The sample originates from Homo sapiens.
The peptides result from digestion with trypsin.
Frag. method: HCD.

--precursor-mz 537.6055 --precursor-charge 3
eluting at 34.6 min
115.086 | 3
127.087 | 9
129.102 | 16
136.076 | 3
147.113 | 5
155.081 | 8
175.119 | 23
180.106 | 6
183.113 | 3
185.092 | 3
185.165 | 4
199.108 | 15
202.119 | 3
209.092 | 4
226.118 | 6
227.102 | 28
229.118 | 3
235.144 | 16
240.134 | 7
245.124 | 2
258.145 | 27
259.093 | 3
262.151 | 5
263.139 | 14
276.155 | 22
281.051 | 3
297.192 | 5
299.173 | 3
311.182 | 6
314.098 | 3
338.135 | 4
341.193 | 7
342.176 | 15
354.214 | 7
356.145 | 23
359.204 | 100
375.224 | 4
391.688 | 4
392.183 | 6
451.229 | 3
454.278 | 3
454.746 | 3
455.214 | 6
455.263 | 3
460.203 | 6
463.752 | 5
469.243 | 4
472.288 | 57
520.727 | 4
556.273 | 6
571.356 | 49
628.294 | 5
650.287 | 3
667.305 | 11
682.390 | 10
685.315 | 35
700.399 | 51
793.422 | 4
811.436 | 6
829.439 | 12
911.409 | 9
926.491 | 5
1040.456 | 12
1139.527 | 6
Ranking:
#1 GPAKN[+0.9840]SEPEEVIPSR: 99%
Modified residues: deamidation on N5
Monoisotopic mass: 1609.7948 Da
Mass error: -0.1 ppm
Share of listed intensity explained: 79%
Protein: Tyrosine--tRNA ligase, cytoplasmic (YARS1, P54577)
Location: 353-367
Order not shown by the fragments: G1-P2
Fragment ions: 127.087 = a2+, 155.081 = b2+, 175.119 = y1+, 180.106 = y3++, 185.092 = internal PS, 199.108 = internal EP-CO, 209.092 = internal EP-H2O, 226.118 = b3+, 227.102 = internal EP, 229.118 = internal EV, 245.124 = y2-NH3+, 259.093 = internal EE, 262.151 = y2+, 297.192 = internal PAK, 338.135 = internal EPE-H2O, 341.193 = y3-H2O+, 342.176 = y3-NH3+, 354.214 = b4+, 356.145 = internal EPE, 359.204 = y3+, 391.688 = b8++, 451.229 = b5-H2O+, 454.278 = y4-H2O+, 454.746 = y8-H2O++, 455.214 = internal PEEV, 455.263 = y4-NH3+, 460.203 = internal KN[+0.9840]SE, 463.752 = y8++, 469.243 = b5+, 472.288 = y4+, 520.727 = b10++, 556.273 = b6+, 571.356 = y5+, 628.294 = internal PAKN[+0.9840]SE, 667.305 = b7-H2O+, 682.390 = y6-H2O+, 685.315 = b7+, 700.399 = y6+, 811.436 = y7-H2O+, 829.439 = y7+, 911.409 = b9+, 926.491 = y8+, 1040.456 = b10+, 1139.527 = b11+